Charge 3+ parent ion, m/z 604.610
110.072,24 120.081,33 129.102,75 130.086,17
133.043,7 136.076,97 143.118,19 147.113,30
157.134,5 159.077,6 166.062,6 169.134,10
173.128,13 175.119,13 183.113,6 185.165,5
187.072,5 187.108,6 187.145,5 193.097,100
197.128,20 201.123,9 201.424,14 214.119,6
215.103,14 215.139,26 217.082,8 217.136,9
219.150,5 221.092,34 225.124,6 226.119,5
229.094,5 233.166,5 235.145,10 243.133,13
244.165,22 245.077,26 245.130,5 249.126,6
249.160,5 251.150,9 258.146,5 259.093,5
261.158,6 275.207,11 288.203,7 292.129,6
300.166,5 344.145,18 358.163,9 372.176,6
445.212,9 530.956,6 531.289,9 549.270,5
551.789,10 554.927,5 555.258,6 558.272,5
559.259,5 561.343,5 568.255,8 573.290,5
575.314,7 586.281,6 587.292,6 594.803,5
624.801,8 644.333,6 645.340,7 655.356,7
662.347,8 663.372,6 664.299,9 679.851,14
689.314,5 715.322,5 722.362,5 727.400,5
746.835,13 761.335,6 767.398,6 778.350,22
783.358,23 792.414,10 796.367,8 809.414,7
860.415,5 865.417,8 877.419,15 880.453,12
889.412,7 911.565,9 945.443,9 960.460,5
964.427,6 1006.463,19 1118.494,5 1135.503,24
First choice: GYVDEIEEVNC(cam)NDKK
ID confidence: 0.99
Modified residues: carbamidomethylation on C11
Elemental formula: C75H118N20O30S
Monoisotopic mass: 1810.8043 Da
Bonds covered: 10 of 14
Order taken from the database: G1-Y2, N10-D13
Peak assignments: {"129.10": "y1-H2O", "130.09": "y1-NH3", "133.04": "C(cam) immonium", "136.08": "Y immonium", "147.11": "y1", "187.11": "y3-NH3^2+", "193.10": "a2", "221.09": "b2", "275.21": "y2", "344.15": "internal-VDE", "358.16": "internal-DEI", "372.18": "internal-EIE", "568.26": "y9^2+", "624.80": "y10^2+", "689.31": "y11^2+", "746.84": "y12^2+", "778.35": "y6", "796.37": "y13^2+", "877.42": "y7", "1006.46": "y8", "1135.50": "y9"}

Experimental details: The origin of the sample is Tenebrio molitor. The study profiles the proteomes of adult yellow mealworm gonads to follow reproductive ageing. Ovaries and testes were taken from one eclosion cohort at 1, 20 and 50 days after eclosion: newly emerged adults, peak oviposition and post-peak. The sample: material: ovary; time: 1 days post-eclosion. The proteins had been digested by trypsin. MS instrument: Q Exactive HF | fragmentation: HCD.